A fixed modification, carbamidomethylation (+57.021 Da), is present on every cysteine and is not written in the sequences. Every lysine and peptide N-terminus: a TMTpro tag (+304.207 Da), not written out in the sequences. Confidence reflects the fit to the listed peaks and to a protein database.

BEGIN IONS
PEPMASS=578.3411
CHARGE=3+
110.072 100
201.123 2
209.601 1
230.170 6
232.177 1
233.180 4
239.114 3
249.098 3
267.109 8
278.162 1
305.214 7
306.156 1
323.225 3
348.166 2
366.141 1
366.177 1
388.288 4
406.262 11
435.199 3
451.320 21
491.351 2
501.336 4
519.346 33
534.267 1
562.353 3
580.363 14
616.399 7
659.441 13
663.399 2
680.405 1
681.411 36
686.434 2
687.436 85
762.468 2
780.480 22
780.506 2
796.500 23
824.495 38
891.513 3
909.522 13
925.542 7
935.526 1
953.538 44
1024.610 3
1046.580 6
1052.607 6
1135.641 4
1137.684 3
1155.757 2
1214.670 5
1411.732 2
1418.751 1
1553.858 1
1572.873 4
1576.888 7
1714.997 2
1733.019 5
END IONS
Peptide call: TLPAHEVTEK
Estimated confidence: confident
Modifications: only the fixed ones
Calculated monoisotopic mass: 1732.0016 Da
Precursor mass error: -0.1 ppm
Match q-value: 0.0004
Protein match: Reticulon (RTN4, A0A9F3VZH3)
Location: 222-231
Taxon: Python bivittatus
Neutral mass: 1732.001 Da
Residues the ladder does not order: none
Interpreted peaks: 110.072 H immonium, 201.123 int VT, 239.114 int HE-CO, 249.098 int HE-H2O, 267.109 int HE, 305.214 intact tag, 306.156 int PAH, 348.166 int HEV-H2O, 366.177 int HEV, 406.262 b1, 435.199 int PAHE, 451.320 y1, 491.351 a2, 501.336 b2-H2O, 519.346 b2, 534.267 int PAHEV, 562.353 y2-H2O, 580.363 y2, 616.399 b3, 659.441 a4, 663.399 y3-H2O, 681.411 y3, 687.436 b4, 762.468 y4-H2O, 780.480 y4, 796.500 a5, 824.495 b5, 891.513 y5-H2O, 909.522 y5, 925.542 a6, 935.526 b6-H2O, 953.538 b6, 1024.610 a7, 1046.580 y6, 1052.607 b7, 1135.641 b8-H2O, 1214.670 y8, 1733.019 parent

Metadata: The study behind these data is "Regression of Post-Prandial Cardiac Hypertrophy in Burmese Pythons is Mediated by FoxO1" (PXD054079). Origin (species): Python bivittatus. Experimental condition: material: heart ventricle tissue; mixed: pooled feeding timepoints (TMT multiplex). Digestion was done with trypsin. Instrument: Q Exactive HF-X. Where isotope peaks gave a fragment's charge, it was converted to its singly charged m/z.